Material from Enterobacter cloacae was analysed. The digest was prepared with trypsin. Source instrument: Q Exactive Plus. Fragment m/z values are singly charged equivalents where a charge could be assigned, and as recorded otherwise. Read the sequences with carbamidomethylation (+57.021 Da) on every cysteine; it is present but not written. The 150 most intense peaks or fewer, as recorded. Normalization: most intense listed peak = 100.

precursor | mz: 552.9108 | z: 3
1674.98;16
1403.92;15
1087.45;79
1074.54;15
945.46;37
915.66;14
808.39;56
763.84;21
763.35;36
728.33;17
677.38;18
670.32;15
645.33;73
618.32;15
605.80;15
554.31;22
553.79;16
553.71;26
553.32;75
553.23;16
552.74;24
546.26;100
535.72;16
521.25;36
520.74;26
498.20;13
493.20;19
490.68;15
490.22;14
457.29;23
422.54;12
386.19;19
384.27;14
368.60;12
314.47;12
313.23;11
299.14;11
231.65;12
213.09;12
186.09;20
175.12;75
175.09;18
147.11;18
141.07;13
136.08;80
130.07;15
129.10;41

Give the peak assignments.
* 175.12 = y1
* 546.26 = y5
* 645.33 = y6
* 808.39 = y7
* 945.46 = y8
* 605.80 = y10^2+
* 670.32 = y11^2+
* 763.35 = y13^2+
* 175.09 = a2
* 136.08 = imm(Y)

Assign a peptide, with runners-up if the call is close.
MADEHQHYVAGNER
P(correct): 0.99
Runners-up: nothing close

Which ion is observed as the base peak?
m/z 546.26 is due to y5, that is, the last 5 residues (AGNER), charge 1+.

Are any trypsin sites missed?
Zero.

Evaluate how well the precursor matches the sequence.
Computed m/z 552.9110, giving -0.3 ppm error.